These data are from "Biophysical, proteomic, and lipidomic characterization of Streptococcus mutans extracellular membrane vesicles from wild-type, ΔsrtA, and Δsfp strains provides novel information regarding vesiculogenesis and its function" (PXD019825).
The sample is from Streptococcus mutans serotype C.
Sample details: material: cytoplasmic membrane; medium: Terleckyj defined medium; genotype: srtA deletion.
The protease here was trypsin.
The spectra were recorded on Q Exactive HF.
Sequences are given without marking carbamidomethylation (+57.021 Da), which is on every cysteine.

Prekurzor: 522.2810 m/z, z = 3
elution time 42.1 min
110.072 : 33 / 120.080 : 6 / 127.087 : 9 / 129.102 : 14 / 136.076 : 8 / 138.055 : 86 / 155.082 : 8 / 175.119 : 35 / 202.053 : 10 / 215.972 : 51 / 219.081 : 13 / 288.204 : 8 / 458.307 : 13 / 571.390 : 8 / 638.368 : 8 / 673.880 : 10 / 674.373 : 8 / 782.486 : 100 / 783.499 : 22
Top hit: AM[Oxidation]AELNHPNIVAIR
Assignment confidence: confident
Modifications: oxidation on M2 | Molecular formula: C67H113N21O20S | Calculated mass: 1563.8191 Da | Matched intensity: 52% | Backbone bonds with an ion: 7 of 13 | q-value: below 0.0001 | From protein: Serine/threonine-protein kinase StkP (pknB, A0AAX1K050) | Position in protein: 64-77 | Species: Streptococcus mutans | Neutral mass: 1563.821 Da
Fragment annotation:
110.072	immonium H
155.082	b2-CH4SO
175.119	y1
219.081	b2
288.204	y2
458.307	y4
571.390	y5
638.368	y11^2
673.880	y12^2
782.486	y7